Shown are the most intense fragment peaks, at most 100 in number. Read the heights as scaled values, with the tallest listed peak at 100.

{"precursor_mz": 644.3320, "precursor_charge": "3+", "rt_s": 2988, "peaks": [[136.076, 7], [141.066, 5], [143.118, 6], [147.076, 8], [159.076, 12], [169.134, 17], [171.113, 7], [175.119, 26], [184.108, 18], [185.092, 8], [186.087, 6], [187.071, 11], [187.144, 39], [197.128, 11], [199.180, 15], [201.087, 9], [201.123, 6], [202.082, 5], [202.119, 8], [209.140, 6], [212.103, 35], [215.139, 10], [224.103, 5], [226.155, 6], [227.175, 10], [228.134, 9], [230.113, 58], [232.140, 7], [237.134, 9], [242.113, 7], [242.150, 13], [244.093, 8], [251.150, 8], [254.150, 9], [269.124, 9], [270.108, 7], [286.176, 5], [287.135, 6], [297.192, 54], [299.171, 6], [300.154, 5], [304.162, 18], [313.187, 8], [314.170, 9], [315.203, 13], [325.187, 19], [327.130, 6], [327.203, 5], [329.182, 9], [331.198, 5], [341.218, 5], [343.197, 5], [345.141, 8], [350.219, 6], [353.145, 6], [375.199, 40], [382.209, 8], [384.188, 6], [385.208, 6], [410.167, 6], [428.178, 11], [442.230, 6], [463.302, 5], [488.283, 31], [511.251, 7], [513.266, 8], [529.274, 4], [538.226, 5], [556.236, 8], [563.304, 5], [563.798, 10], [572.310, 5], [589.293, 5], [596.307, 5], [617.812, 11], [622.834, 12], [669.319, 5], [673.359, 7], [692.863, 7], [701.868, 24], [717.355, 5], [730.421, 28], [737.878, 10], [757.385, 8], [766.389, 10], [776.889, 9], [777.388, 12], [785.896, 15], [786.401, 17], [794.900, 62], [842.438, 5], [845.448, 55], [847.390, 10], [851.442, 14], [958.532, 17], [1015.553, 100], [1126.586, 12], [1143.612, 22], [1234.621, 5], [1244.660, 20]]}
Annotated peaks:
* 175.119 = y1
* 304.162 = y2
* 375.199 = y3
* 488.283 = y4
* 730.421 = y5
* 845.448 = y6
* 958.532 = y7
* 1015.553 = y8
* 1143.612 = y9
* 572.310 = y9++
* 1244.660 = y10
* 622.834 = y10++
* 673.359 = y11++
* 701.868 = y12++
* 766.389 = y13++
* 794.900 = y14++
* 851.442 = y15++
* 230.113 = b3
* 343.197 = b4
* 287.135 = y2-NH3
* 1126.586 = y9-NH3
* 563.304 = y9-H2O++
* 563.798 = y9-NH3++
* 692.863 = y12-H2O++
* 757.385 = y13-H2O++
* 785.896 = y14-H2O++
* 842.438 = y15-H2O++
* 212.103 = b3-H2O
* 325.187 = b4-H2O
* 382.209 = b5-H2O
* 511.251 = b6-H2O
* 669.319 = b8-H2O
* 202.119 = a3
* 315.203 = a4
* 141.066 = internal GT-H2O
* 143.118 = internal IG-CO
* 159.076 = internal GT
* 171.113 = internal IG
* 186.087 = internal QG
* 187.071 = internal GE
* 187.144 = internal TI-CO
* 197.128 = internal TI-H2O
* 201.087 = internal AE
* 215.139 = internal TI
* 244.093 = internal GEG
* 299.171 = internal QGL
* 300.154 = internal IGE
* 314.170 = internal LAE
* 329.182 = internal GTIG
* 345.141 = internal GEGT
* 786.401 = y14-H2O++ 13C
Candidate: AGTIGEGTTQGLDK[GG]LAER 99%
Mods: a diglycine remnant of ubiquitin on K14; Formula: C79H135N25O31; Calculated monoisotopic mass: 1929.9756 Da; Precursor error: -0.7 ppm; Intensity explained: 68%; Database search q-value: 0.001; Protein match: Fructose-bisphosphate aldolase 2 (aldo-2, P46563); Position in protein: 120-137

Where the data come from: The sample was taken from Caenorhabditis elegans. The sample: material: whole worms; genotype: wild type; time: day 5 of adulthood; extract: diGly (K-ε-GG) peptide enrichment; treatment: vector RNAi (control). The protease here was trypsin. For these measurements the instrument was Q Exactive HF and fragmentation was done by HCD.